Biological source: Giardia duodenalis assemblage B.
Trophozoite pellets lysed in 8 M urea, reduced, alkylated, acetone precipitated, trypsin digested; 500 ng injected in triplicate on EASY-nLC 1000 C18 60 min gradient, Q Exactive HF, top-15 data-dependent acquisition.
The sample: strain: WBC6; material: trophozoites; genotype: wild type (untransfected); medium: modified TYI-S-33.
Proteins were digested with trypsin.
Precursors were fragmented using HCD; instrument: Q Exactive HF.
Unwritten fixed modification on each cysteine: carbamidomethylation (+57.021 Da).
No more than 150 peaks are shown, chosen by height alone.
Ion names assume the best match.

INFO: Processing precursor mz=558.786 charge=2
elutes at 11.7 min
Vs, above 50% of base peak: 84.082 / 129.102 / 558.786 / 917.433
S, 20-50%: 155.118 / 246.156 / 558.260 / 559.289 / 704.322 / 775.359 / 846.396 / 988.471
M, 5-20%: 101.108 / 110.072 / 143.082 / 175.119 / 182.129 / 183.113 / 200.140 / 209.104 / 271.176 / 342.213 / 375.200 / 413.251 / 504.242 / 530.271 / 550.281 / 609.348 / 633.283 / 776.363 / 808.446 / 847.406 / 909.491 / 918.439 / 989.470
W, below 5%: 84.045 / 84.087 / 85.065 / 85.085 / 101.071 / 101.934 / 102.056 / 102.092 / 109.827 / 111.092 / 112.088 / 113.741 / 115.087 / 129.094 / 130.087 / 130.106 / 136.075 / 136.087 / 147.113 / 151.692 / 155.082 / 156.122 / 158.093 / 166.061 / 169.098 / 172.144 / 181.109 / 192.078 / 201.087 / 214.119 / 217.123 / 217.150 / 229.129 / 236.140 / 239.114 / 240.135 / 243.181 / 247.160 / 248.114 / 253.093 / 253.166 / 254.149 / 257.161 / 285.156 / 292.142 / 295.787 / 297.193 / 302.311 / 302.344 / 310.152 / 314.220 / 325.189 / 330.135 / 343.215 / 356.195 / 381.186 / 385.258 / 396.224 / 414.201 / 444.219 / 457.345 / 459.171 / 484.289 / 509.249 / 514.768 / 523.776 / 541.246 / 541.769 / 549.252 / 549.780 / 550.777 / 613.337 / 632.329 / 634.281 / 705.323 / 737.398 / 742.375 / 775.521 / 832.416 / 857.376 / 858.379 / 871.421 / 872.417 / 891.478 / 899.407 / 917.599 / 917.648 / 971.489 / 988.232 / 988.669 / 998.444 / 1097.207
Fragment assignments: immonium E-H2O at 84.045 | immonium K-NH3 at 84.082 | immonium K-NH3 isotope at 85.085 | a1 at 101.108 | immonium E at 102.056 | immonium R-NH3 at 112.088 | AA-CO internal at 115.087 | AA internal at 143.082 | y1-NH3 at 158.093 | a2 at 172.144 | y1 at 175.119 | b2-H2O at 182.129 | b2-NH3 at 183.113 | b2 at 200.140 | AE internal at 201.087 | AAA internal at 214.119 | y2-NH3 at 229.129 | a3 at 243.181 | y2 at 246.156 | y2 isotope at 247.160 | b3-H2O at 253.166 | b3-NH3 at 254.149 | b3 at 271.176 | AAAA internal at 285.156 | a4 at 314.220 | b4-NH3 at 325.189 | b4 at 342.213 | b4 isotope at 343.215 | y3 at 375.200 | a5 at 385.258 | b5-NH3 at 396.224 | b5 at 413.251 | AEEE internal at 459.171 | b6 at 484.289 | y4 at 504.242 | p-H2O++ at 549.780 | p++ at 558.786 | p++ isotope at 559.289 | b7 at 613.337 | y5 at 633.283 | y5 isotope at 634.281 | y6 at 704.322 | y6 isotope at 705.323 | b8 at 742.375 | y7 at 775.359 | y7 isotope at 776.363 | y8 at 846.396 | y8 isotope at 847.406 | b9 at 871.421 | b9 isotope at 872.417 | y9 at 917.433 | y9 isotope at 918.439 | y10 at 988.471 | y10 isotope at 989.470
Candidates, best first:
* KAAAAAEEEAR, probability 99%
Mods: none
Chemical formula: C45H77N15O18
Theoretical neutral mass: 1115.5571 Da
Explained intensity: 65%
Backbone bonds with an ion: 10 of 10
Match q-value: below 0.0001
Stretches of unproven order: none